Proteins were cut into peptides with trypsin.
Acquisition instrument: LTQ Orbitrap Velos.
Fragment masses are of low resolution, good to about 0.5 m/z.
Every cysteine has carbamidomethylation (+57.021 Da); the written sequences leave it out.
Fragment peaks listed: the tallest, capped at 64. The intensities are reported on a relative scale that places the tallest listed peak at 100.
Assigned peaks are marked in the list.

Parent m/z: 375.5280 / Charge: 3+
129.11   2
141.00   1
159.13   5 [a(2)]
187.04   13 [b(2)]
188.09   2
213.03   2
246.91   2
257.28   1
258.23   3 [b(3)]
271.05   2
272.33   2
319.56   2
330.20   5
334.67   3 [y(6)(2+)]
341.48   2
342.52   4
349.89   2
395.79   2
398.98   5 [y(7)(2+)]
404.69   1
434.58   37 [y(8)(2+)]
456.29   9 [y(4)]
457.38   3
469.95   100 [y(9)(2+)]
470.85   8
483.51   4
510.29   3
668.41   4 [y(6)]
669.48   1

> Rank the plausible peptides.
1. DAAAKPDPSPR (secure)

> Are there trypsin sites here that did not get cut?
None.

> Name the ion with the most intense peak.
m/z: 469.95 | Ion: y(9)(2+) | Description: the last 9 residues (AAKPDPSPR), charge 2+

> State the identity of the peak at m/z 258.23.
Ion b(3) is the peak at m/z 258.23: the first 3 residues (DAA), charge 1+.

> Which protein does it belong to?
Retrotransposon-derived protein PEG10 (Peg10, Q7TN75), residues 299 to 309.